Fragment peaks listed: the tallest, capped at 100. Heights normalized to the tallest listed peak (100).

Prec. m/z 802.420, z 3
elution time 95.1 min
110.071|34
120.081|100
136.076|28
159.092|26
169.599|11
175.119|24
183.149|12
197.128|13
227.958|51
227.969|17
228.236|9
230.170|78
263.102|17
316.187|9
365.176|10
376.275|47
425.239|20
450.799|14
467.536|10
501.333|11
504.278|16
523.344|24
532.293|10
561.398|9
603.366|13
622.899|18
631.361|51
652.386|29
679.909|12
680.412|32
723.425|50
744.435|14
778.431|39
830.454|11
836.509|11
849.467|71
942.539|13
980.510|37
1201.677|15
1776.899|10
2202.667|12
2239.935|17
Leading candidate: [TMT6plex]-TSNVFAMFDQAQIAEFK[TMT6plex], secure, 99%
Modifications: a TMT 6/10/11-plex tag on the N-terminus and a TMT 6/10/11-plex tag on K17
Elemental formula: C104[13C]8H171N23[15N]2O31S
Calculated monoisotopic mass: 2404.2503 Da
Intensity explained: 55%
Protein: Myosin regulatory light chain sqh (sqh, P40423)
Position in protein: 21-37
Precursor neutral mass: 2404.238 Da
Cleavage: one end was not made by the enzyme
Annotation:
| m/z | ion |
|---|---|
| 120.081 | F immonium |
| 230.170 | whole tag |
| 263.102 | int FD |
| 376.275 | y_1 |
| 523.344 | y_2 |
| 532.293 | b_3 |
| 603.366 | a_4 |
| 631.361 | b_4 |
| 652.386 | y_3 |
| 723.425 | y_4 |
| 778.431 | b_5 |
| 836.509 | y_5 |
| 849.467 | b_6 |
| 980.510 | b_7 |

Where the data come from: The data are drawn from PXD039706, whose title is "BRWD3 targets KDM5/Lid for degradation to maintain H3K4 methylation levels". This sample is of Drosophila melanogaster origin. Sample details: material: embryos; time: 18-24 h after egg laying; extract: anti-HA immunoprecipitation; mixed conditions: BRWD3-HA IP and Oregon-R control IP, 3 replicates each. Proteolytic enzyme: trypsin. Spectra were acquired by HCD fragmentation; the instrument was Orbitrap Fusion.